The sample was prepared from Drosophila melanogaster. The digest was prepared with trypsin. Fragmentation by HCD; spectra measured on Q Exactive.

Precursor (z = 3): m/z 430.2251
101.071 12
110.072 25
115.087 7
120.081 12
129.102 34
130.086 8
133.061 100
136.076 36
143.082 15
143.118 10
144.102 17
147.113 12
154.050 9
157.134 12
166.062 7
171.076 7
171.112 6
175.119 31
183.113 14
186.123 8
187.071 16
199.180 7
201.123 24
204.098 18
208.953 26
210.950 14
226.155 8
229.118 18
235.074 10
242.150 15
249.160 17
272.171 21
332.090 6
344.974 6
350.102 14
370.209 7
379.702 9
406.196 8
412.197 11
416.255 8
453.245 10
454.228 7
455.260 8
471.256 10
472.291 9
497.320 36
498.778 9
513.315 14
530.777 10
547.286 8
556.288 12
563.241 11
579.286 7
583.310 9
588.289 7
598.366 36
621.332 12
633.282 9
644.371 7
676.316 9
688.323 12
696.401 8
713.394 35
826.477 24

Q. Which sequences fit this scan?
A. LDSM[+15.9949]LDTPKPR
Match confidence: firm, 99%

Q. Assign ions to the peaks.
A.
y1	175.119
a2	201.123
b2	229.118
y4^2	249.160
y2	272.171
int. DSM[+15.9949]-H2O	332.090
int. DSM[+15.9949]	350.102
y4	497.320
y9-CH4SO^2	498.778
y9^2	530.777
y10-CH4SO^2	556.288
y10-H2O^2	579.286
y10^2	588.289
y5	598.366
y6	713.394
y7	826.477